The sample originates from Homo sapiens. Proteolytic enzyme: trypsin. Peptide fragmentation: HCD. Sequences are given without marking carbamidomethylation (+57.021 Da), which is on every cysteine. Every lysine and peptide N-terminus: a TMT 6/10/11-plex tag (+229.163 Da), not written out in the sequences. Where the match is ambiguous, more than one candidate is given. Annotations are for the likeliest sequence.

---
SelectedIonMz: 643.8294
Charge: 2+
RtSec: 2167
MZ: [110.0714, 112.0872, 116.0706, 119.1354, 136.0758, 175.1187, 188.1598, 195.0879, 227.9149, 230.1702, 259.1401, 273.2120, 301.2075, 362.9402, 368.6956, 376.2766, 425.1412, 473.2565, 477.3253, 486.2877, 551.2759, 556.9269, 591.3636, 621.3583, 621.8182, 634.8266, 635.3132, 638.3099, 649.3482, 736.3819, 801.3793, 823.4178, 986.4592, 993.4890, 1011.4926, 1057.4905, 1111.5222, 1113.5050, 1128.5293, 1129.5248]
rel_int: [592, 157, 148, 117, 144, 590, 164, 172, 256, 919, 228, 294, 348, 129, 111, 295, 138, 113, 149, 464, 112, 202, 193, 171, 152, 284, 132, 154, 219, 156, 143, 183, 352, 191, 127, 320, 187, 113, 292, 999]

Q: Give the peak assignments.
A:
y1 +R: 175.1187
y5: 551.2759
y6 +S: 638.3099
y7 +Y: 801.3793
y9 +AN: 986.4592
b1 +A: 301.2075
b3 +AN: 486.2877
b4 +Y: 649.3482
b5 +S: 736.3819
b6 +S: 823.4178
b8 +TS: 1011.4926
y2-NH3: 259.1401
b8-H2O: 993.4890
a1: 273.2120
a4: 621.3583
p-H2O^2+: 634.8266
p-NH3^2+: 635.3132
imm R-NH3: 112.0872
imm Y: 136.0758
cleaved tag: 230.1702

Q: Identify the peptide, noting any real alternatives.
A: AANYSSTSTR
ID confidence: 99%

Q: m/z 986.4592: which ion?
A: The signal at m/z 986.4592 corresponds to y9, namely the last 9 residues (ANYSSTSTR), charge 1+.